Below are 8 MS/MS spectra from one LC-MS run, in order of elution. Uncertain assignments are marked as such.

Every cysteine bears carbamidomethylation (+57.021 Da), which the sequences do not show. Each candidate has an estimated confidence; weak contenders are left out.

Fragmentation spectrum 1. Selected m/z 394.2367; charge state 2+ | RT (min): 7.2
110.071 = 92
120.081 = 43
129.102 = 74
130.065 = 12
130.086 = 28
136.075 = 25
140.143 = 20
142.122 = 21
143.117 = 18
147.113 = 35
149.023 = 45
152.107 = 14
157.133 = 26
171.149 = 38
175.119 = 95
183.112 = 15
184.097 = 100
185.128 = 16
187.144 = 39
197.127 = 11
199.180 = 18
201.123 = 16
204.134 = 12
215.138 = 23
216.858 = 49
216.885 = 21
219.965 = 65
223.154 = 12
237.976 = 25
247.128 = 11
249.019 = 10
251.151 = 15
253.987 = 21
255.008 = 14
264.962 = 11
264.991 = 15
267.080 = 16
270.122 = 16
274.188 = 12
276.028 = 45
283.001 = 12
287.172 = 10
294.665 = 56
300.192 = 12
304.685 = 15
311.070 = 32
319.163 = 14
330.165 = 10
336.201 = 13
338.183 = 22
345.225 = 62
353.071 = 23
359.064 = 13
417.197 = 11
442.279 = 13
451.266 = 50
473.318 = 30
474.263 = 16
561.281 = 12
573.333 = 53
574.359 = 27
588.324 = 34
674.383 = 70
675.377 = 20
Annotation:
- 175.12: y1
- 345.23: y3
- 573.33: y5
- 287.17: y5++
- 674.38: y6
- 215.14: b2
- 330.17: b3
- 197.13: b2-H2O
- 187.14: a2
ID: LTDIGIR - medium

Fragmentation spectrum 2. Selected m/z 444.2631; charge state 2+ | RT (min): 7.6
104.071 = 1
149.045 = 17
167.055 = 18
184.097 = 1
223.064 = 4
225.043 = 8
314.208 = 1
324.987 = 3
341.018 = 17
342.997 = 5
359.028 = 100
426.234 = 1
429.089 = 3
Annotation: -
ID: KIIQSAK[Succinyl] - very low or K[Succinyl]IIQSAK - very low
Same sequence; the site is what is uncertain.

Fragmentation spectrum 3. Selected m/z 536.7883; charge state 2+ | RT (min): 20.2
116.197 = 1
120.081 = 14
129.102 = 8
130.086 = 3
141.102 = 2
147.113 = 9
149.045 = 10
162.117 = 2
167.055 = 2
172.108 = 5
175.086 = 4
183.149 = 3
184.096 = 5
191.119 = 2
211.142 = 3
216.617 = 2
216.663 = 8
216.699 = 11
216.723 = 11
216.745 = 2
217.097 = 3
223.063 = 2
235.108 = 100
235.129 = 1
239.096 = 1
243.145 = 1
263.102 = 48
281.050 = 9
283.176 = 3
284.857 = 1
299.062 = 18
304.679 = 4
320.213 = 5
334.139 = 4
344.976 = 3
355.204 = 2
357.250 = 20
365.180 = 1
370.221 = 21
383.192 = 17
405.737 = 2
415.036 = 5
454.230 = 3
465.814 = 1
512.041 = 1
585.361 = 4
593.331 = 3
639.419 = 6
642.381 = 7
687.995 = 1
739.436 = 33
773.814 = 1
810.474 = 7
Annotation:
- 147.11: y1
- 357.25: y3
- 585.36: y4
- 642.38: y5
- 739.44: y6
- 370.22: y6++
- 810.47: y7
- 405.74: y7++
- 263.10: b2
- 334.14: b3
- 129.10: y1-H2O
- 130.09: y1-NH3
- 235.11: a2
- 183.15: internal PL-CO
- 211.14: internal PL
- 383.19: internal PGK[Succinyl]
- 454.23: internal APGK[Succinyl]
- 593.33: internal PGK[Succinyl]PL
- 120.08: F immonium
ID: DFAPGK[Succinyl]PLK - high
Modifications: succinylation on K6
Mass error: +1.9 ppm
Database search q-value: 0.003
Residues whose order the peaks leave open: D1-F2, P7-L8

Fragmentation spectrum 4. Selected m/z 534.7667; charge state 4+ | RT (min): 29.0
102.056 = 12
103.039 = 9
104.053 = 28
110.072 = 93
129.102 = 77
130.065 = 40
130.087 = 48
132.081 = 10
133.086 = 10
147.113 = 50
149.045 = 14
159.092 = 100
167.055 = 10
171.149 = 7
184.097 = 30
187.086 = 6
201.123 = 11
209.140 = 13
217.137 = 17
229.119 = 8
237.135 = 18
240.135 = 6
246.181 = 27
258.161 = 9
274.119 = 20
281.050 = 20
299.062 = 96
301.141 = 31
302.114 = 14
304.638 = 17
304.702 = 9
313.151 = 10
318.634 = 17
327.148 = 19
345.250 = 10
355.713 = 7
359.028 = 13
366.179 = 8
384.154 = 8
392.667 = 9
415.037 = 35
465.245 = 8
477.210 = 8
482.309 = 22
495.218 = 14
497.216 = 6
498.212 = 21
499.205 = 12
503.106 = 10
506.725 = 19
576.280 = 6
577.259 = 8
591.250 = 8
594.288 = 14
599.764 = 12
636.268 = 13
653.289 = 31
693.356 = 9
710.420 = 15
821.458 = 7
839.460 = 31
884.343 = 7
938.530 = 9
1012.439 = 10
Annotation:
- 147.11: y1
- 246.18: y2
- 345.25: y3
- 482.31: y4
- 710.42: y5
- 355.71: y5++
- 839.46: y6
- 938.53: y7
- 653.29: b5
- 327.15: b5++
- 392.67: b6++
- 1012.44: b8
- 506.73: b8++
- 599.76: b9++
- 129.10: y1-H2O
- 130.09: y1-NH3
- 821.46: y6-H2O
- 240.14: b2-H2O
- 499.21: b4-NH3
- 636.27: b5-NH3
- 318.63: b5-NH3++
- 384.15: b6-NH3++
- 591.25: b9-NH3++
- 201.12: internal ID-CO
- 209.14: internal HV-CO
- 229.12: internal ID
- 237.14: internal HV
- 274.12: internal DW-CO
- 302.11: internal DW
- 366.18: internal K[Succinyl]H
- 465.25: internal K[Succinyl]HV
- 477.21: internal EK[Succinyl]H-H2O
- 495.22: internal EK[Succinyl]H
- 497.22: internal HMID
- 594.29: internal VEK[Succinyl]H
- 102.06: E immonium
- 104.05: M immonium
- 110.07: H immonium
- 159.09: W immonium
ID: KEEEHMIDWVEK[Succinyl]HVVK - high
Modifications: succinylation on K12
Mass error: +0.9 ppm
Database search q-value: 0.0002
Residues whose order the peaks leave open: K1-H5, I7-D8

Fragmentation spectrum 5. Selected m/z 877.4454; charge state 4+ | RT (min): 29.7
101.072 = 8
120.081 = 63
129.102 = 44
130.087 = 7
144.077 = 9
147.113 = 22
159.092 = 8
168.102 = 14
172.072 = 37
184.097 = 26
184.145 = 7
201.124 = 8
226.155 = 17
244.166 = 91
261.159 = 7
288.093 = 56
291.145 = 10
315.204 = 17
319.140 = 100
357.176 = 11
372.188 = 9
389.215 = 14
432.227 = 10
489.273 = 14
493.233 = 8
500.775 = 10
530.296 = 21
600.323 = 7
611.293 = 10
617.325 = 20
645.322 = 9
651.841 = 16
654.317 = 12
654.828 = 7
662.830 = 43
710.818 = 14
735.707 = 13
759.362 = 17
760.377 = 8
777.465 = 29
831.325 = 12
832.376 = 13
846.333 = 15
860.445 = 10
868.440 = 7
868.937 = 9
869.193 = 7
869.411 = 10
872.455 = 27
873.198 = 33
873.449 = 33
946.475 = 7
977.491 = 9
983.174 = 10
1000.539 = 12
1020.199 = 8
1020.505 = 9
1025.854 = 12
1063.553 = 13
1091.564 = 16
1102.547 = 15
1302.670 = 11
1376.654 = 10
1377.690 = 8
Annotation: -
ID: none found

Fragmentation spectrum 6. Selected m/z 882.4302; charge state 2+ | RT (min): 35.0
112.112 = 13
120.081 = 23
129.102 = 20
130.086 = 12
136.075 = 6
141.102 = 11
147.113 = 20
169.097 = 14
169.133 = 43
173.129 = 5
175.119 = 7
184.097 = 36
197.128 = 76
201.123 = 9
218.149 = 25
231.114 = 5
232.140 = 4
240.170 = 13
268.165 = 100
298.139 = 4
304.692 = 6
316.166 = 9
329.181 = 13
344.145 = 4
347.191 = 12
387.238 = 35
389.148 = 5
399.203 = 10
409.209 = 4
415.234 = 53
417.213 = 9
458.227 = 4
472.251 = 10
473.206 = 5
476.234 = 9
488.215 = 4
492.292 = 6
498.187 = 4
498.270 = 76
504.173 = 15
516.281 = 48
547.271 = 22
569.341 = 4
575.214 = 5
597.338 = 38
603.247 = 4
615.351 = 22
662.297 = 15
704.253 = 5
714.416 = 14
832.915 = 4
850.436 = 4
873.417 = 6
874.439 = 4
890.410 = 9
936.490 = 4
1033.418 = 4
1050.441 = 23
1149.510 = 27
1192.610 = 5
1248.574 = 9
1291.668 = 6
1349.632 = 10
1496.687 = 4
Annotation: -
ID: none found

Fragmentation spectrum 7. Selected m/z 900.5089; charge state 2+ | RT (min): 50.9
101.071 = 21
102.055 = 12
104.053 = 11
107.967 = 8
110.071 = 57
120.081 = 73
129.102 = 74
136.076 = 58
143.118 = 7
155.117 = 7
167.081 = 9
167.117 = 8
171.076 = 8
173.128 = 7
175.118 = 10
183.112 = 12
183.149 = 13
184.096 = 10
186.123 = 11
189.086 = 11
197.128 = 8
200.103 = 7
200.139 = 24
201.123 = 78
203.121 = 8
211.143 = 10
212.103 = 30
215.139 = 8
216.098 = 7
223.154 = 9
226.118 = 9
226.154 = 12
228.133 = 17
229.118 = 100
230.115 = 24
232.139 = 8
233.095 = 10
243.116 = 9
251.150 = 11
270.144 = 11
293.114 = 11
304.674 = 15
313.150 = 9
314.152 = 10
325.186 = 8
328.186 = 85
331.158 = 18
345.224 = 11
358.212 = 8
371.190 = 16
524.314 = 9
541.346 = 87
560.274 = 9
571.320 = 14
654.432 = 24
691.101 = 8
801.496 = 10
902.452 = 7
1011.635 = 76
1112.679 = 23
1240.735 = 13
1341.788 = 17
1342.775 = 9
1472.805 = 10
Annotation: -
ID: unidentified

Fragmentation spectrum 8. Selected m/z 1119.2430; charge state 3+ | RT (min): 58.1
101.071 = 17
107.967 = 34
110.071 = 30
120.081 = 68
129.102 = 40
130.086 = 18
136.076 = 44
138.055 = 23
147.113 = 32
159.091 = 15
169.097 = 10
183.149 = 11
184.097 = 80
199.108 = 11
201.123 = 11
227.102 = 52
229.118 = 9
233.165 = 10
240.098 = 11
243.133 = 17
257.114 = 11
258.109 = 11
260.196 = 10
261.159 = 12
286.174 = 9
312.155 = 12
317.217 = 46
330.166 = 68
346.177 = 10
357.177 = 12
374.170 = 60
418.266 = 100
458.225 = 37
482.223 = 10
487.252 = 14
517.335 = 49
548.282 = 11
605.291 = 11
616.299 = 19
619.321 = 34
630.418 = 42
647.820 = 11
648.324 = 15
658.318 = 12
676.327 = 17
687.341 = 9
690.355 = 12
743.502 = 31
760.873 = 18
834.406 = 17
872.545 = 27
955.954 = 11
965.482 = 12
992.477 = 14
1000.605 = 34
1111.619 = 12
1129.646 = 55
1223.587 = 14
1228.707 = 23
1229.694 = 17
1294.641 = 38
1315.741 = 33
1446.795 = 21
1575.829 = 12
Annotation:
- 147.11: y1
- 260.20: y2
- 317.22: y3
- 418.27: y4
- 517.34: y5
- 630.42: y6
- 743.50: y7
- 872.55: y8
- 1000.61: y9
- 1129.65: y10
- 1228.71: y11
- 1315.74: y12
- 1446.80: y13
- 1575.83: y14
- 330.17: b2
- 458.23: b3
- 605.29: b4
- 676.33: b5
- 1294.64: b11
- 647.82: b11++
- 760.87: b13++
- 834.41: b14++
- 129.10: y1-H2O
- 130.09: y1-NH3
- 201.12: y4-NH3++
- 312.16: b2-H2O
- 658.32: b5-H2O
- 687.34: b12-H2O++
- 169.10: internal AP
- 199.11: internal PE-CO
- 227.10: internal PE
- 229.12: internal VE
- 233.17: internal FI-CO
- 240.10: internal EQ-H2O
- 243.13: internal IE
- 258.11: internal EQ
- 261.16: internal FI
- 357.18: internal K[Succinyl]Q
- 374.17: internal PEF
- 487.25: internal PEFI
- 548.28: internal PIHAE
- 616.30: internal PEFIE
- 619.32: internal PIHAEA
- 101.07: Q immonium
- 110.07: H immonium
- 120.08: F immonium
- 648.32: b11++ M+1
ID: TK[Succinyl]QFAPIHAEAPEFIEMSVEQEILVTGIK - high
Modifications: succinylation on K2
Mass error: +0.4 ppm
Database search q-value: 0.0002
Residues whose order the peaks leave open: T1-K2, P6-A11, P12-E13

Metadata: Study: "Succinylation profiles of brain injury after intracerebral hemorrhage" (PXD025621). Species: Mus musculus. Sample conditions: strain: C57BL/6; material: brain tissue; treatment: sham (saline injection); time: 3 days after surgery; extract: succinyllysine-enriched peptides. Digest: trypsin. Acquisition details: instrument Q Exactive HF, fragmentation HCD.